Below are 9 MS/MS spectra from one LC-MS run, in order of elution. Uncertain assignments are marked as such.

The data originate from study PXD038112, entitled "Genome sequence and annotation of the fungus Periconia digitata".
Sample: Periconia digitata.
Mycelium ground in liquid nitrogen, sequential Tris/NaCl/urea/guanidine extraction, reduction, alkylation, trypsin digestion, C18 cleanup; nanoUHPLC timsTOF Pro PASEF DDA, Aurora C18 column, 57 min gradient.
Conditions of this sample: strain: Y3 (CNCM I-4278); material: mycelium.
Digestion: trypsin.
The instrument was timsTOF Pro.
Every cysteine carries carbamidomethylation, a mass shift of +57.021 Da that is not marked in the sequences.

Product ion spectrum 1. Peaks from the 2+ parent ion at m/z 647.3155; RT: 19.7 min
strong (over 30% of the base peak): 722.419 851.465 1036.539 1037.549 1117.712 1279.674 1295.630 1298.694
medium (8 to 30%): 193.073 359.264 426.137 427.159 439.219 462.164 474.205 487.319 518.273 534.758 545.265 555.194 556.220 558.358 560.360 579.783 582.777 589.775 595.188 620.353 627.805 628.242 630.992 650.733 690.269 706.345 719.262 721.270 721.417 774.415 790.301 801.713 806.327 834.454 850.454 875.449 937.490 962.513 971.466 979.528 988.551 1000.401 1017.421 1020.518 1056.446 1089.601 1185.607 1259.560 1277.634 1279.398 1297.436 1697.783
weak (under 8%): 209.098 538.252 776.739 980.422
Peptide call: EEGQEYAQVLK, 0.90
Source protein: Eukaryotic translation initiation factor 1A (PDIGIT_LOCUS12429, A0A9W4XVF4)
Residues: 30-40
Measured neutral mass: 1292.616 Da
Fragment annotation:
y3	359.264
y4	487.319
y9^2	518.273
b5-H2O	555.194
y5	558.358
y6	721.417
y7	850.454
b9-NH3	1017.421

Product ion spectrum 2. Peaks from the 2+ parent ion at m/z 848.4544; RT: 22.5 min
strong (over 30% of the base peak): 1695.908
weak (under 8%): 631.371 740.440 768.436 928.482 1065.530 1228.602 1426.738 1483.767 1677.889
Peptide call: VIGVVYHPSNNELVR, 0.90
Source protein: 40S ribosomal protein S8 (PDIGIT_LOCUS12722, A0A9W4XVM4)
Residues: 78-92
Measured neutral mass: 1694.894 Da
Fragment annotation:
a7	740.440
b7	768.436
y8	928.482
y9	1065.530
y10	1228.602
y12	1426.738
y13	1483.767
parent	1695.908

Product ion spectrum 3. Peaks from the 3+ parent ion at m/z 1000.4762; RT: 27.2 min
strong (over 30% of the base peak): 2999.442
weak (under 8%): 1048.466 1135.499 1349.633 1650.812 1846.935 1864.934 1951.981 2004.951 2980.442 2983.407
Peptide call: IQTDHIGHTGYINTVTISPDGSLCASGGK, 0.60
Measured neutral mass: 2998.407 Da
Fragment annotation:
y11	1048.466
y12	1135.499
y14	1349.633
b15	1650.812
b17-H2O	1846.935
b17	1864.934
b18	1951.981
parent	2999.442

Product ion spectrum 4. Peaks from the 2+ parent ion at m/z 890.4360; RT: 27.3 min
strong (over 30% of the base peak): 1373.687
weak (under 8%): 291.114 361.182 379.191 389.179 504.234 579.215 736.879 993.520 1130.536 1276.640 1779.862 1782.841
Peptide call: GYSVPPGETYTAIEAPK, 0.90
Source protein: NADH-quinone oxidoreductase subunit D domain-containing protein (PDIGIT_LOCUS1800, A0A9W4XQC2)
Residues: 475-491
Measured neutral mass: 1778.857 Da
Fragment annotation:
b4-H2O	389.179
y14^2	736.879
y9	993.520
y12	1276.640
y13	1373.687

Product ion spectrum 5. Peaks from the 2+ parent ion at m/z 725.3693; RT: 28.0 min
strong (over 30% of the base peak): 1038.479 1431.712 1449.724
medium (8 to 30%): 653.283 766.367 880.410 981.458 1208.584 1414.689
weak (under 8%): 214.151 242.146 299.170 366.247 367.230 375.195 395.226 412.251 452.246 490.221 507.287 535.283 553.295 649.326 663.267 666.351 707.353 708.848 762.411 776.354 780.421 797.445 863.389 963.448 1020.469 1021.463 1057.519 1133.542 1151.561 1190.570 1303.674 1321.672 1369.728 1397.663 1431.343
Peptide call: QLGLGTNIYDAER, 0.99
Source protein: Plasma membrane ATPase (PDIGIT_LOCUS4206, A0A9W4U9A9)
Residues: 580-592
Measured neutral mass: 1448.724 Da
Fragment annotation:
a2	214.151
b2	242.146
b3	299.170
y3	375.195
b4-NH3	395.226
b4	412.251
b5-NH3	452.246
y4	490.221
b6-NH3	553.295
y5	653.283
b7-H2O	666.351
y6	766.367
b8-NH3	780.421
b8	797.445
y7-NH3	863.389
y7	880.410
y8-H2O	963.448
y8	981.458
y9-H2O	1020.469
y9-NH3	1021.463
y9	1038.479
b10-H2O	1057.519
y10-H2O	1133.542
y10	1151.561
y11-H2O	1190.570
y11	1208.584
y12	1321.672
parent	1449.724

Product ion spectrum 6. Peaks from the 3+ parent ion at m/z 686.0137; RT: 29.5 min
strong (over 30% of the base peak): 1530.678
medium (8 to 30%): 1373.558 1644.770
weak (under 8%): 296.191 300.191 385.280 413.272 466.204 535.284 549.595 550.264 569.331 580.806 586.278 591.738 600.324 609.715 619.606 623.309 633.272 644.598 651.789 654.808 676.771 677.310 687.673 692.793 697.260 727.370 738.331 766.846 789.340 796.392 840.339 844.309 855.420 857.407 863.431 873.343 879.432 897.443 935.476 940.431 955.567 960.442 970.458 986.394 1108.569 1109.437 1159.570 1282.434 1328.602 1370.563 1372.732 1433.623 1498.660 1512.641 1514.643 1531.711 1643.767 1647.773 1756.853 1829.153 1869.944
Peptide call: SVLLLPMGSSTDGAHSINEK, 0.90
Source protein: Peptidase M20 dimerisation domain-containing protein (PDIGIT_LOCUS6745, A0A9W4XUT8)
Residues: 529-548
Measured neutral mass: 2055.019 Da
Fragment annotation:
b3	300.191
a4	385.280
b4	413.272
y13^2	651.789
y6	727.370
y8	855.420
y18^2	935.476
y9	970.458
y14	1433.623
y15	1530.678
y16	1643.767
y17	1756.853
y18	1869.944

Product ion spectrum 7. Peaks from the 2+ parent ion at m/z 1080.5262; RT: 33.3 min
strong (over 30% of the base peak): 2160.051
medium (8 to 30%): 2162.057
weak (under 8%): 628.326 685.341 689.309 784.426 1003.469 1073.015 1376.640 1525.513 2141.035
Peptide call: AGETGIVGVMIESNINEGNQK, 0.90
Source protein: Phospho-2-dehydro-3-deoxyheptonate aldolase (PDIGIT_LOCUS13670, A0A9W4URG3)
Residues: 308-328
Measured neutral mass: 2159.038 Da
Fragment annotation:
b7	628.326
b8	685.341
y6	689.309
b9	784.426
y9	1003.469
y12	1376.640
parent	2160.051

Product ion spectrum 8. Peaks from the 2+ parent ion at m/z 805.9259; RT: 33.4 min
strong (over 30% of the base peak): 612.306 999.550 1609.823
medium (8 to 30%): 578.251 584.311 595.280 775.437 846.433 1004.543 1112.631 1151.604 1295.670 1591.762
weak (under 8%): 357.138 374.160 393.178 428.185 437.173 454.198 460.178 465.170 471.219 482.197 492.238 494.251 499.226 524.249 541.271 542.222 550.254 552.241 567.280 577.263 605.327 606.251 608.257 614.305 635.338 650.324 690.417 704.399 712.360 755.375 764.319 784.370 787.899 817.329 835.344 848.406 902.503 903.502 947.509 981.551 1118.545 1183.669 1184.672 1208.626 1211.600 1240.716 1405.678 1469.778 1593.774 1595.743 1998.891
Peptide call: AANNGALPPDLSLMVK, 0.90
Source protein: quinol--cytochrome-c reductase (PDIGIT_LOCUS14914, A0A9W4UUI3)
Residues: 179-194
Measured neutral mass: 1609.837 Da
Fragment annotation:
b5	428.185
b6-NH3	482.197
b6	499.226
a7	584.311
b7-NH3	595.280
b7	612.306
y6	690.417
y8	902.503
y9	999.550
y10	1112.631
y11	1183.669
y11 M+1	1184.672
Looks chimeric with: DAQSGFGTAAVIVMDK, charge 2, m/z 805.39; its peaks: y3 393.178, y5 605.327, b6 606.251, y6 704.399, b8 764.319, y7 775.437, y10 1004.543, b12 1118.545, y11 1151.604, y12 1208.626

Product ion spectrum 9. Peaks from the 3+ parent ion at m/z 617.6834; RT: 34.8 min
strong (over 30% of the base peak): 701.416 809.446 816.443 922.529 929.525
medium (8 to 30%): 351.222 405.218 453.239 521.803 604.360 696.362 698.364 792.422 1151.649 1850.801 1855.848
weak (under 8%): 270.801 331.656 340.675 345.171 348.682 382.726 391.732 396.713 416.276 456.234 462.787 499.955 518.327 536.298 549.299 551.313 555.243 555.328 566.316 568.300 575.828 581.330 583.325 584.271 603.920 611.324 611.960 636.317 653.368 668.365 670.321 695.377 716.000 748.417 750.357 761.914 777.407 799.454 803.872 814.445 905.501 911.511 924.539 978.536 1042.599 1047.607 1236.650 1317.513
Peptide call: DIKPQNLLLDPSTGVLK, 0.90
Source protein: Protein kinase domain-containing protein (PDIGIT_LOCUS6275, A0A9W4UDX2)
Residues: 179-195
Measured neutral mass: 1850.028 Da
Fragment annotation:
b6^2	348.682
b7-NH3^2	396.713
y4	416.276
int(PQNL)	453.239
y10^2	521.803
b10^2	575.828
y6	604.360
a6	668.365
b6	696.362
y7	701.416
b7-NH3	792.422
b7	809.446
y8	816.443
b8-NH3	905.501
y9-H2O	911.511
b8	922.529
y9	929.525
y10	1042.599